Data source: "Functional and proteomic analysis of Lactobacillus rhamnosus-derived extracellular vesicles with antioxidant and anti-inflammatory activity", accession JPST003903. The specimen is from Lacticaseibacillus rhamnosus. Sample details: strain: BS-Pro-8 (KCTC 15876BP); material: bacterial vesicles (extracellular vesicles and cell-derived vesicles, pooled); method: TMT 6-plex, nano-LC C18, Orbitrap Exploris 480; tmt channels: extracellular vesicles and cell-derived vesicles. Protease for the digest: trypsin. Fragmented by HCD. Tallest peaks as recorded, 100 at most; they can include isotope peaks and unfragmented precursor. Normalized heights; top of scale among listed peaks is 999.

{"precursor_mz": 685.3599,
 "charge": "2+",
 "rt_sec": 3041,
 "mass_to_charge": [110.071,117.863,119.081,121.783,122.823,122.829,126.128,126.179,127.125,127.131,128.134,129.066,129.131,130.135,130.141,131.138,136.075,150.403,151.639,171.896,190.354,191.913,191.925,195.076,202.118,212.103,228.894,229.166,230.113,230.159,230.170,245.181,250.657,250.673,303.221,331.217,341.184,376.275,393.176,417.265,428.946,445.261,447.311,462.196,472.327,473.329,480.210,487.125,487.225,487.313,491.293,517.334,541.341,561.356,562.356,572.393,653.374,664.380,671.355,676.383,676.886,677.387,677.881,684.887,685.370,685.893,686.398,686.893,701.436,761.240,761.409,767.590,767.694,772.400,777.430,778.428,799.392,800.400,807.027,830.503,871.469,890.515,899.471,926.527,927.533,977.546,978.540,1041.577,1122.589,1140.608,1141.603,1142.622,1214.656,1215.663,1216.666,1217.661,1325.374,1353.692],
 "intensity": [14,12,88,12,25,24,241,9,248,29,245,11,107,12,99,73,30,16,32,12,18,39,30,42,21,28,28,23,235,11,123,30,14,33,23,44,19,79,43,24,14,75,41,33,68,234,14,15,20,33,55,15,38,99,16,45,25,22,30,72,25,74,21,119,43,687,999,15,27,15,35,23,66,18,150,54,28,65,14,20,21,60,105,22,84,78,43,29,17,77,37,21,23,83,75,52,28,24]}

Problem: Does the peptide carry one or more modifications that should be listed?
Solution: Yes. On the peptide: a TMT 6/10/11-plex tag on K10.

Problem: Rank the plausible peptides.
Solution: TQYSLTDNAK(+229.16)
Estimated confidence: 99%

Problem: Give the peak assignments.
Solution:
y1 +K(+229.16) 376.275
y2 +A 447.311
y3 +N 561.356
y4 +D 676.383
y5 +T 777.430
y6 +L 890.515
y7 +S 977.546
y8 +Y 1140.608
b2 +TQ 230.113
b3 +Y 393.176
b4 +S 480.210
y8-H2O 1122.589
b2-H2O 212.103
b4-H2O 462.196
a2 202.118
Imm-Y 136.075
tag ion 230.170
reporter 126.128
reporter 127.125
reporter 127.131
reporter 128.134
reporter 129.131
reporter 130.135
reporter 130.141
reporter 131.138
y3+i 562.356
y5+i 778.428
y8+i 1141.603

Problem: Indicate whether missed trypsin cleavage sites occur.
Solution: The peptide contains none.